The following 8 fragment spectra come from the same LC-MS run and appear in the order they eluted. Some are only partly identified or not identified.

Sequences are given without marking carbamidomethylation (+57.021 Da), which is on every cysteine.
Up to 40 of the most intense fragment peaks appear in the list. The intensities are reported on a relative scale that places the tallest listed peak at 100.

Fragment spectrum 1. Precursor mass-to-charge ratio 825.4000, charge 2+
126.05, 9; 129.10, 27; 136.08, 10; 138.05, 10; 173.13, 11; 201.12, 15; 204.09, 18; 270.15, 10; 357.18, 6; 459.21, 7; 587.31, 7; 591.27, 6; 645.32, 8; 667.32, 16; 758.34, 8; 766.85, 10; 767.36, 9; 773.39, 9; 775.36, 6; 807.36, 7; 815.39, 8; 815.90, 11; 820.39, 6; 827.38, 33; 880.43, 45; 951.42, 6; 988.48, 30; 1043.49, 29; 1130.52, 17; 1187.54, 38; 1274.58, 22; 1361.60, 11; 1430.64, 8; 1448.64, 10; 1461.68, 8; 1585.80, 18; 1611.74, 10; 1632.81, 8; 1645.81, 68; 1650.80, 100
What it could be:
- SVKEDTLSTGAEENAV: possible, 60%
Annotation: b15-NH3 2+ 758.34, b15 2+ 766.85, b7 773.39, b14 1461.68
Probably co-isolated: VTSSSGSYGGVRGGSFSG [z=2] - b2 201.12, y7 667.32, y10 880.43, y11 1043.49, y12 1130.52, y13 1187.54, y14 1274.58, y16 1448.64

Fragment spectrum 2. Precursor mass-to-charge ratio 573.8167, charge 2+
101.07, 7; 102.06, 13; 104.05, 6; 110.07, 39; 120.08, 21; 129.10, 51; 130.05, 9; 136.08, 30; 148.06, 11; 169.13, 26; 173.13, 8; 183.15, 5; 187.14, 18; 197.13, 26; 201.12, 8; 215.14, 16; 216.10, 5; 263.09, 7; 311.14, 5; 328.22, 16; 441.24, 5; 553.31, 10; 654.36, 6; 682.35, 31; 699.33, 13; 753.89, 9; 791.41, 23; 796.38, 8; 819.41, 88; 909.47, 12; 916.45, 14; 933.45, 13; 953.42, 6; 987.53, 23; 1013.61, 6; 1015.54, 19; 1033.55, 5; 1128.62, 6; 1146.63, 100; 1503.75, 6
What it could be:
- TLIHHNEAVL: probable, 90%
Precursor error: -0.4 ppm
Protein's organism: Mus musculus
Annotation: imm(E) 102.06, imm(H) 110.07, a2 187.14, b2-H2O 197.13, b2 215.14, b3 328.22, y6 682.35, y7 819.41, a9 987.53, b9 1015.54

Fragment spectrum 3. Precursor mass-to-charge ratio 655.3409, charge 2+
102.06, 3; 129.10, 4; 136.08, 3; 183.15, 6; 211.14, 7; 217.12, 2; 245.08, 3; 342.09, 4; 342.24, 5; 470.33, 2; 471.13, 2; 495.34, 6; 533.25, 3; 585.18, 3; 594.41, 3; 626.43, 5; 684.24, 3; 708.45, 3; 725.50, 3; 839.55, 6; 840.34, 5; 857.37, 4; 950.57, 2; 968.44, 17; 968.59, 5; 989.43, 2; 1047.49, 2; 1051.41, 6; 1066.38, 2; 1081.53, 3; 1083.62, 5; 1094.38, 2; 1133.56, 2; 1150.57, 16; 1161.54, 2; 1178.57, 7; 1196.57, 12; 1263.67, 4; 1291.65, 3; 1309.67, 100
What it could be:
- (pyro)-QDDENVRKPLL: confident, 99%
Precursor error: -0.1 ppm
Protein's organism: Mus musculus
Annotation: imm(E) 102.06, b3 342.09, y3 342.24, y4 470.33, b4 471.13, internal RKPL 495.34, b9 2+ 533.25, b5 585.18, y5 626.43, b6 684.24, y6 725.50, y7 839.55, b7 840.34, y8-H2O 950.57, b8 968.44, y8 968.59, b9-H2O 1047.49, y9 1083.62, b10-NH3 1161.54, b10 1178.57, prec 1309.67

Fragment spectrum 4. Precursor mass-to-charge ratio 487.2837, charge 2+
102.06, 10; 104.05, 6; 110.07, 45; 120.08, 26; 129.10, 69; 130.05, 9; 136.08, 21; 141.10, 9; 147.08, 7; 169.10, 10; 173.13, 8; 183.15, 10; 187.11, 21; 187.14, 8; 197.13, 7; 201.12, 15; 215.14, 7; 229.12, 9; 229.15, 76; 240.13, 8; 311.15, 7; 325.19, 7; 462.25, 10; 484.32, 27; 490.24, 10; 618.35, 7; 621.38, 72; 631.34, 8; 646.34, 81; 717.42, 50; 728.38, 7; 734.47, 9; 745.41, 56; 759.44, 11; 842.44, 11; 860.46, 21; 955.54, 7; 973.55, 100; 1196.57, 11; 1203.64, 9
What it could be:
- (pyro)-QGALHRVPL: probable, 90%
Precursor error: +2.4 ppm
Protein's organism: Mus musculus
Annotation: imm(H) 110.07, internal VP 197.13, y2 229.15, a5 462.25, y4 484.32, b5 490.24, a6 618.35, y5 621.38, b6 646.34, a7 717.42, b7-NH3 728.38, y6 734.47, b7 745.41, prec 973.55

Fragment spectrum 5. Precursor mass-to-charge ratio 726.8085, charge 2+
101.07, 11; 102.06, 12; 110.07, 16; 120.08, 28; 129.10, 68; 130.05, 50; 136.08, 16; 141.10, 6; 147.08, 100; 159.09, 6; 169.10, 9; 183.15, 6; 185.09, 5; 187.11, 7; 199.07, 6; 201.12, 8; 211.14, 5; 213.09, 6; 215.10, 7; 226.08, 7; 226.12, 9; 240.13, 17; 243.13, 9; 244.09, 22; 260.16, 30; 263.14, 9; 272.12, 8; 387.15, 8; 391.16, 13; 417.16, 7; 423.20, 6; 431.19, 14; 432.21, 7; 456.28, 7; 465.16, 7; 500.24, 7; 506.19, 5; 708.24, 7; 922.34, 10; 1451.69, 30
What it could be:
- NEFDSDVDVGDLQ: confident, 99%
Precursor error: -1.9 ppm
Protein's organism: Mus musculus
Annotation: imm(Q) 101.07, imm(E) 102.06, imm(F) 120.08, y1-NH3 130.05, y1 147.08, internal DV-CO 187.11, internal DV 215.10, b2-H2O 226.08, y2-NH3 243.13, b2 244.09, y2 260.16, internal DVG 272.12, internal DVGD 387.15, b3 391.16, internal DSDV 417.16, y4 432.21, internal FDSD 465.16, b4 506.19, b6 708.24, b8 922.34

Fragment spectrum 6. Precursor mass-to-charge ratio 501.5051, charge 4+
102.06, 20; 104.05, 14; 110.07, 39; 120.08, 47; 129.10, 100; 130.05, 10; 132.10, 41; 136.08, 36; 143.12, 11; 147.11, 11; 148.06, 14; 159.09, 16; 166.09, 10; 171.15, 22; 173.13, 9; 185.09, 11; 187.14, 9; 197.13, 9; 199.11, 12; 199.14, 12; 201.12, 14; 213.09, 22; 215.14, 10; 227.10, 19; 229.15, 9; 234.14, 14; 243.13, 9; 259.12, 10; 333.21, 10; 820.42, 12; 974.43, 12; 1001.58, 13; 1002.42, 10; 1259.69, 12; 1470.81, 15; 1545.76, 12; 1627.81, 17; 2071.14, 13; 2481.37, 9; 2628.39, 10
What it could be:
- PDLSSHNNHMAKVLTPEL: possible, 60%
Annotation: imm(E) 102.06, imm(M) 104.05, imm(H) 110.07, y1 132.10, a2 185.09, b2 213.09, y2-H2O 243.13, y9 1001.58, b9 1002.42, b15-H2O 1627.81

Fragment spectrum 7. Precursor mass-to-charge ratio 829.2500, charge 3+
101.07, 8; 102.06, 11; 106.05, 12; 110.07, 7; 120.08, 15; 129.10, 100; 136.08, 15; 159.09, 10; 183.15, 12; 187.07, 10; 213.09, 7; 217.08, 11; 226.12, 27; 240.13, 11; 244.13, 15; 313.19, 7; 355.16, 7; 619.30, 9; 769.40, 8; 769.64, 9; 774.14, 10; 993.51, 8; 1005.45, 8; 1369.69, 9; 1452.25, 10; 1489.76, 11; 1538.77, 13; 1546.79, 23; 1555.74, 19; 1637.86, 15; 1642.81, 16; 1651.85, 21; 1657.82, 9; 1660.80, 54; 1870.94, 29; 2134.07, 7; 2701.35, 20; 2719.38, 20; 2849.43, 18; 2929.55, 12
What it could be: no reliable match

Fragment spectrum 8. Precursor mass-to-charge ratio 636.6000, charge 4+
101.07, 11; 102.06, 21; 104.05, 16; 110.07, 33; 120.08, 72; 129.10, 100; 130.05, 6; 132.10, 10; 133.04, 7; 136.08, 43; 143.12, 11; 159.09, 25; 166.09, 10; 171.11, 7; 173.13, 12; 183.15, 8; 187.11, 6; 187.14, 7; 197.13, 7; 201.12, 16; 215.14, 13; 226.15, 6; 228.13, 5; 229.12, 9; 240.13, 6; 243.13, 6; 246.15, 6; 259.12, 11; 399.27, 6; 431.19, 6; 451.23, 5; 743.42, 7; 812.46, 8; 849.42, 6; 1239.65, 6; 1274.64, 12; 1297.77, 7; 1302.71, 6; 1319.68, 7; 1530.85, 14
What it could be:
- EEKRREEKRREKRKEQESL: possible, 60%
Annotation: imm(Q) 101.07, a1 102.06, y1 132.10, y2-H2O 201.12, y10 1302.71

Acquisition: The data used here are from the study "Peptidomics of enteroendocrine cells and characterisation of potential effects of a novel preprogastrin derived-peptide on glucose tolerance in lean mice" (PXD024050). Species: Mus musculus. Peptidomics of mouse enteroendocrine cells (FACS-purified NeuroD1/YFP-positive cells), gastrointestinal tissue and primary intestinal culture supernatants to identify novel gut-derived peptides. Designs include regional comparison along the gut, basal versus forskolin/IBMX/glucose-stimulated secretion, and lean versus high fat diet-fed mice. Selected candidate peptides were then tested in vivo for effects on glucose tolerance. No digest: the peptides were measured without adding a protease. Acquired on Q Exactive.